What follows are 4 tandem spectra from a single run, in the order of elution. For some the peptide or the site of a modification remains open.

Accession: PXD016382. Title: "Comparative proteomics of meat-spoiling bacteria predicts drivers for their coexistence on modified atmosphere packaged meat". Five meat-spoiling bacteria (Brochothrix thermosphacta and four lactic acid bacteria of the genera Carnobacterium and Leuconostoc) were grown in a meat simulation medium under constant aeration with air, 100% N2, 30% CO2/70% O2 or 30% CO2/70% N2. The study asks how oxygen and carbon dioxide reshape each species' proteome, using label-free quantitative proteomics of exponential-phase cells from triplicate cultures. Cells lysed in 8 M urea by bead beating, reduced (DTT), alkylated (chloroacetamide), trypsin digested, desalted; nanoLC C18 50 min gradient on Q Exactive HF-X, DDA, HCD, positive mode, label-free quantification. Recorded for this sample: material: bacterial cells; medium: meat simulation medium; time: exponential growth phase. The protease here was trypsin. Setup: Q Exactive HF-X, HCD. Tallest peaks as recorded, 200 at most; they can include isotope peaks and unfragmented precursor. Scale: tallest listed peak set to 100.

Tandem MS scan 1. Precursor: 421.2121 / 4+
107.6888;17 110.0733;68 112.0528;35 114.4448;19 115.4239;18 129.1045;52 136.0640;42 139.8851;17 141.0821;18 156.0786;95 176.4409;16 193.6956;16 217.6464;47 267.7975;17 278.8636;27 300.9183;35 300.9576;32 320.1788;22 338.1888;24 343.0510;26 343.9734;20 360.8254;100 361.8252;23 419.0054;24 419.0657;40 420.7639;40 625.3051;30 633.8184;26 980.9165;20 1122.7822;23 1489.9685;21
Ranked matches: unassigned

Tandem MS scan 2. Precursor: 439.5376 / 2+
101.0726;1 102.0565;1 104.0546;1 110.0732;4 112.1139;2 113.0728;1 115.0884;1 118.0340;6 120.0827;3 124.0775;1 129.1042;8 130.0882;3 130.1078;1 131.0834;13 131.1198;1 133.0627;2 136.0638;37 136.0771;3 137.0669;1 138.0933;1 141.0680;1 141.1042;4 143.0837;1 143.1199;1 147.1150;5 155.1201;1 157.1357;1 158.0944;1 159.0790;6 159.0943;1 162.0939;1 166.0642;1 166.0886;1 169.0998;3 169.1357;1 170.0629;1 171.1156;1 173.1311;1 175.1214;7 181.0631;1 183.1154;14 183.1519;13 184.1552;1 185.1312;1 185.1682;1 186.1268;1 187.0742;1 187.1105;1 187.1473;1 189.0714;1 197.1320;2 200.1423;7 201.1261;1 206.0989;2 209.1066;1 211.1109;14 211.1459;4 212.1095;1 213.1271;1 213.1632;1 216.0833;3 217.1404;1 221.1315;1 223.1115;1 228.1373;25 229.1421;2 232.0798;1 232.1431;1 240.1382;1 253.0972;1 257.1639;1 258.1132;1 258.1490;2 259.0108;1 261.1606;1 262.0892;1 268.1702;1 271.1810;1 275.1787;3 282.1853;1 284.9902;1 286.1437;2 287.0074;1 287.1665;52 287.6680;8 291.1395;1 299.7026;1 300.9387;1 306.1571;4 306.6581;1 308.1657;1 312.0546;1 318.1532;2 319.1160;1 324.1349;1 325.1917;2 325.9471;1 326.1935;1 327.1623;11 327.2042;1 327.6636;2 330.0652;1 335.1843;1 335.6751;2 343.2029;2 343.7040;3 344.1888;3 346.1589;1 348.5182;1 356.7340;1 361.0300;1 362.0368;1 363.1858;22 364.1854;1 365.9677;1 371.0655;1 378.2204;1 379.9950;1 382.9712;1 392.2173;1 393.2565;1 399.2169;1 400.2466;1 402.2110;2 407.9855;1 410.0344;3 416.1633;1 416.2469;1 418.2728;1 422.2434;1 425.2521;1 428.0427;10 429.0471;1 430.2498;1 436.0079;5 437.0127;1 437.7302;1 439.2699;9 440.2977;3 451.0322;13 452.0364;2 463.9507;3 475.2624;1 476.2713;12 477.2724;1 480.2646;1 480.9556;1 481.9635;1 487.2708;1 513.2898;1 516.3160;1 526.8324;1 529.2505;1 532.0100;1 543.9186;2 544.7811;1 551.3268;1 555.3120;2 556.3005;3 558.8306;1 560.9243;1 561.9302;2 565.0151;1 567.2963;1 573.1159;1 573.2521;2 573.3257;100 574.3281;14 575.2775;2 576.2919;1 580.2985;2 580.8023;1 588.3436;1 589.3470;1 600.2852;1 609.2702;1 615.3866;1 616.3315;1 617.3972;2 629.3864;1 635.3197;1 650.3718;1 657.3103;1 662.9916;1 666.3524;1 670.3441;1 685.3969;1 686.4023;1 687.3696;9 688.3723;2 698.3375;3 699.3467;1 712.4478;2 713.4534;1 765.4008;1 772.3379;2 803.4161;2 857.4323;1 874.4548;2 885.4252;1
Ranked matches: unknown

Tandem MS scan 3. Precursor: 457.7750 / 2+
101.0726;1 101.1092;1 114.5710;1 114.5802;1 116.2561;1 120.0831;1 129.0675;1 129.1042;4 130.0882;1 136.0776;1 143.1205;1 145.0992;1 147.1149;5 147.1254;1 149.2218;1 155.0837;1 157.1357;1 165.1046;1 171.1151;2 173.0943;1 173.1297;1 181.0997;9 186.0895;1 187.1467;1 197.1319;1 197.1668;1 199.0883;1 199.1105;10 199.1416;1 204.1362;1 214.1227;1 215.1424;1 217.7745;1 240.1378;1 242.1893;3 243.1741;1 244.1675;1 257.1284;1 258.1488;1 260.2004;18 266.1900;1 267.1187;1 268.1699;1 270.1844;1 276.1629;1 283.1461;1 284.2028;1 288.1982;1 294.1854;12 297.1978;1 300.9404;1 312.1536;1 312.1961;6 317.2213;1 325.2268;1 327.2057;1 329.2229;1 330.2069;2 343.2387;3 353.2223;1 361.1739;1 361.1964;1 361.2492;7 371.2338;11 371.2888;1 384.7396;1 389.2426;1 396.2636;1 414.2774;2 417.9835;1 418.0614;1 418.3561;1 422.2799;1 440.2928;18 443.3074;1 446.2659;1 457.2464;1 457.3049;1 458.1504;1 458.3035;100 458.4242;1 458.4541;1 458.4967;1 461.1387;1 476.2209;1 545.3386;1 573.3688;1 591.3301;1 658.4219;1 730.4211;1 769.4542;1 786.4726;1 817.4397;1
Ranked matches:
  GAQLVGLEK (0.70)
  GAQLVGELK (0.05)
  something unlisted (0.25)
Peaks accounted for, taking the likeliest candidate:
y1: 147.1149
y2: 276.1629
y3: 389.2426
y4: 446.2659
y5: 545.3386
y6: 658.4219
b2: 129.0675
b3: 257.1284
y1-H2O: 129.1042
y1-NH3: 130.0882
y2-H2O: 258.1488
y3-H2O: 371.2338
y7-NH3: 769.4542
y7-H2O²⁺: 384.7396
a2: 101.0726
K immonium: 101.1092

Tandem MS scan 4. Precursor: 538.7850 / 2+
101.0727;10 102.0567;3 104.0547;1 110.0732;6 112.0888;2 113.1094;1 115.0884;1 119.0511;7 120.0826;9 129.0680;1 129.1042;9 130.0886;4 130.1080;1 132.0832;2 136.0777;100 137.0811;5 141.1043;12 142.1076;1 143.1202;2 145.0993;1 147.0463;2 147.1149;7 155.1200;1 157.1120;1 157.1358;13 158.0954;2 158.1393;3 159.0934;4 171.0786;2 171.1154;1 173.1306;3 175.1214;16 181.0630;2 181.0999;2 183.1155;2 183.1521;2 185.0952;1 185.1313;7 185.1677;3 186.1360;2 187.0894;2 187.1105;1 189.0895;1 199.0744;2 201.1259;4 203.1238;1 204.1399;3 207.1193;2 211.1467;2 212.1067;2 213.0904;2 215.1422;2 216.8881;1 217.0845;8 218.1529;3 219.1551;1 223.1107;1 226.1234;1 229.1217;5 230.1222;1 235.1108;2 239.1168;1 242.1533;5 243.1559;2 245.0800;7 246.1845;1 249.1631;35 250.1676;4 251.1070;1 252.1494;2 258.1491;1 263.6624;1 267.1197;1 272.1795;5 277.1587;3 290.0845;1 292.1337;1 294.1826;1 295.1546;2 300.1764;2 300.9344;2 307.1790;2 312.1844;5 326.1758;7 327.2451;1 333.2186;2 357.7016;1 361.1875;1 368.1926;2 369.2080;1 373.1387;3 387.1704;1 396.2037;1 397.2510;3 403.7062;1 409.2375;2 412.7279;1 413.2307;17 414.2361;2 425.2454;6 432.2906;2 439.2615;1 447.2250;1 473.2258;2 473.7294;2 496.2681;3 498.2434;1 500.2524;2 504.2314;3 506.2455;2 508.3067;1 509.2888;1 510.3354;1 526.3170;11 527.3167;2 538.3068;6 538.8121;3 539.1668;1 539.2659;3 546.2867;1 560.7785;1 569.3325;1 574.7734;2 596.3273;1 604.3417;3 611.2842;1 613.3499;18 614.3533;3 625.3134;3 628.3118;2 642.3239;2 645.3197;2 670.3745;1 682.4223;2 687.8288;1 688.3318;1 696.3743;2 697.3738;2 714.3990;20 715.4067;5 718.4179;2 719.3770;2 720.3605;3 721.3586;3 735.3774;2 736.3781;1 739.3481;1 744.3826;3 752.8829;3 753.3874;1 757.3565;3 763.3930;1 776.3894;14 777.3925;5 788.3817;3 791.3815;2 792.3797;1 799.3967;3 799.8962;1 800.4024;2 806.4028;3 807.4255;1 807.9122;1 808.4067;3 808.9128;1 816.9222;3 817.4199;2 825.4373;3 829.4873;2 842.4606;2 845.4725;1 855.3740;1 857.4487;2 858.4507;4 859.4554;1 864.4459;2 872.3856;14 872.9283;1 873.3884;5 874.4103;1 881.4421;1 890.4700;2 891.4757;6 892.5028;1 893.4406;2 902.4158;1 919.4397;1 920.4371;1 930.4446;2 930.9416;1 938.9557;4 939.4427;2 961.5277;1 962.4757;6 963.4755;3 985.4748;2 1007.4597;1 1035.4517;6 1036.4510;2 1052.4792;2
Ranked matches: no confident match